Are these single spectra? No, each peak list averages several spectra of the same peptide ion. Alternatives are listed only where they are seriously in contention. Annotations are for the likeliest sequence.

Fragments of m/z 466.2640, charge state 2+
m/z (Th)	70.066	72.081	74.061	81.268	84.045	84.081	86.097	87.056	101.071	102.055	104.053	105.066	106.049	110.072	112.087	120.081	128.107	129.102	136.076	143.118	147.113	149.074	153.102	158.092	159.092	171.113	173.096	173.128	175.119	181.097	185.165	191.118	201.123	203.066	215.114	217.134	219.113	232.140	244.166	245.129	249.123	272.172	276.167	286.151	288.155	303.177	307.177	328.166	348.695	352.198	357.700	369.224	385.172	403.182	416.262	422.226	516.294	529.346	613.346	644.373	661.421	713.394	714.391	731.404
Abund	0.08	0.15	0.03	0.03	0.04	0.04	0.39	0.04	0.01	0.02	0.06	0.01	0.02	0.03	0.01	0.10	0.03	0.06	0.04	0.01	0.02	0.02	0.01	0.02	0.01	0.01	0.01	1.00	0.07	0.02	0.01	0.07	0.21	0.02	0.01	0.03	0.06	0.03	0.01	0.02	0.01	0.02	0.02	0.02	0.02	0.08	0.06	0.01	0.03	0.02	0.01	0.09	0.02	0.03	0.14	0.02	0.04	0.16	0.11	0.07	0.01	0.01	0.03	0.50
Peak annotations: y1 +R at 175.119, y2 +G at 232.140, y3 +A at 303.177, y4 +I at 416.262, y5 +I at 529.346, y6 +D at 644.373, y7 +S at 731.404, b2 +SI at 201.123, b3 +S at 288.155, b4 +D at 403.182, y1-NH3 at 158.092, y2-NH3 at 215.114, y3-NH3 at 286.151, y7-H2O at 713.394, b4-H2O at 385.172, a2 at 173.128, int(SD) at 203.066, immonium L/I at 86.097, immonium R-NH3 at 112.087
First choice: SISDIIAGR [0.99]
Modified residues: none | Formula: C39H70N12O14 | Monoisotopic mass: 930.5134 Da | Cleavages seen: 7 of 8 | Species: Escherichia coli | Order taken from the database: S1-I2

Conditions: Taxonomy: Escherichia coli. Peptide fragmentation: HCD.